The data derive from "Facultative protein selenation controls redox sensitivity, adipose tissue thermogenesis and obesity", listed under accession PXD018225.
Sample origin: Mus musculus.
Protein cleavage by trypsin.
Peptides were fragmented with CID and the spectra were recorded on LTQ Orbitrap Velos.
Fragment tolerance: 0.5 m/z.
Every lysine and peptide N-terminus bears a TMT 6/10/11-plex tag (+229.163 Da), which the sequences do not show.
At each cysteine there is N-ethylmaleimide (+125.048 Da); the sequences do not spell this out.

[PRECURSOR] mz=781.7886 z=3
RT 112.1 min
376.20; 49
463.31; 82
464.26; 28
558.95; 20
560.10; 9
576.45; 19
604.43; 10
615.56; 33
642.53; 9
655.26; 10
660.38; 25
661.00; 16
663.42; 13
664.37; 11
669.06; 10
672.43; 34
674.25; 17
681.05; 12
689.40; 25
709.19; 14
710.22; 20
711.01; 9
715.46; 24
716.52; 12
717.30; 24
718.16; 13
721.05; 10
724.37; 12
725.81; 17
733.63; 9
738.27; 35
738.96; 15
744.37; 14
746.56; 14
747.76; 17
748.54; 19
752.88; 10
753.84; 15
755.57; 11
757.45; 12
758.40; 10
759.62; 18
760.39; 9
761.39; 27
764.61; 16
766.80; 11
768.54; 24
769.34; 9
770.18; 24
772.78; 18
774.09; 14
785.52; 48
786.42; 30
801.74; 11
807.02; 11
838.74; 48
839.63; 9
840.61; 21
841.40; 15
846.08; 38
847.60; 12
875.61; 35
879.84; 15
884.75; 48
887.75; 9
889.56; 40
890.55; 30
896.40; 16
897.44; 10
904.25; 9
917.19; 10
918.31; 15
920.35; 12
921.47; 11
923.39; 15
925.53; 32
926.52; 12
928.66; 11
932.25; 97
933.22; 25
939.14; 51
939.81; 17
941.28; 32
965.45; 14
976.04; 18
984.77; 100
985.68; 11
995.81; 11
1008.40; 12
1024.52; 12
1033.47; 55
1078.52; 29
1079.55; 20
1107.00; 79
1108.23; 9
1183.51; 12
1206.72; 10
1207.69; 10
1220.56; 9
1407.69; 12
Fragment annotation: 376.20 = y1 | 463.31 = y2 | 576.45 = y3 | 663.42 = y4 | 925.53 = y6 | 1024.52 = y7 | 672.43 = b4 | 785.52 = b5 | 1206.72 = b9 | 660.38 = b10²⁺ | 710.22 = b11²⁺ | 884.75 = b14²⁺ | 941.28 = b15²⁺ | 984.77 = b16²⁺ | 875.61 = b14-H2O²⁺ | 932.25 = b15-H2O²⁺ | 757.45 = a5 | 464.26 = y2 iso1 | 786.42 = b5 iso1 | 926.52 = y6 iso1
Matches: {"NLSQLPPVQIVM(ox)DSLSK": "secure, 99%"}
Mods: oxidation on M12
Elemental formula: C98[13C]8H181N23[15N]2O31S
Theoretical neutral mass: 2342.3285 Da
Bond coverage: 9 of 16
Species: Mus musculus
Residues the ladder does not order: N1-Q4, P6-Q9, M12-D13